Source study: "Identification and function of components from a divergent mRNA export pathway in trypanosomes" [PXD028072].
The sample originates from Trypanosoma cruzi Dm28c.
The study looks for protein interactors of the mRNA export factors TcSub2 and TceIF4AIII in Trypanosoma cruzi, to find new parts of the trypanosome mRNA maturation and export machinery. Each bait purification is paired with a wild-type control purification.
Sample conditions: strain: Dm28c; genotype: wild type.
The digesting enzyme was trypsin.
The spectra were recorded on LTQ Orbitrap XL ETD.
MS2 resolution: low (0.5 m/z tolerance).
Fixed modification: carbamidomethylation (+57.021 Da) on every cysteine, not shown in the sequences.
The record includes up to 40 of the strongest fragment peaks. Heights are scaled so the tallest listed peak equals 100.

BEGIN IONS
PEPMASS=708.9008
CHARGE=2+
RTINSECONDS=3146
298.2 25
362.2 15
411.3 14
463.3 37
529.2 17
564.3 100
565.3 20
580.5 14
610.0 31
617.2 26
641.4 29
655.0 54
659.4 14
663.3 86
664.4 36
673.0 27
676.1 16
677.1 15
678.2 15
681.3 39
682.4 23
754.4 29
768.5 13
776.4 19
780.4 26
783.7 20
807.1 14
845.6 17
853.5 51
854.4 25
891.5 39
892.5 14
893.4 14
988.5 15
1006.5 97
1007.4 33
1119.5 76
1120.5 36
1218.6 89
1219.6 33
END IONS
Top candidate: VVVIDDIVTTGGTK (99%)
Modified residues: none; Chemical formula: C62H109N15O22; Theoretical neutral mass: 1415.7872 Da; Precursor mass error: -0.1 ppm; Share of listed intensity explained: 73%
Matched peaks:
298.2: b3
362.2: y4
411.3: b4
463.3: y5
564.3: y6
565.3: y6+i
610.0: y12^2
641.4: b6
659.4: y13^2
663.3: y7
664.4: y7+i
754.4: b7
776.4: y8
853.5: b8
854.4: b8+i
891.5: y9
892.5: y9+i
988.5: y10-H2O
1006.5: y10
1007.4: y10+i
1119.5: y11
1120.5: y11+i
1218.6: y12
1219.6: y12+i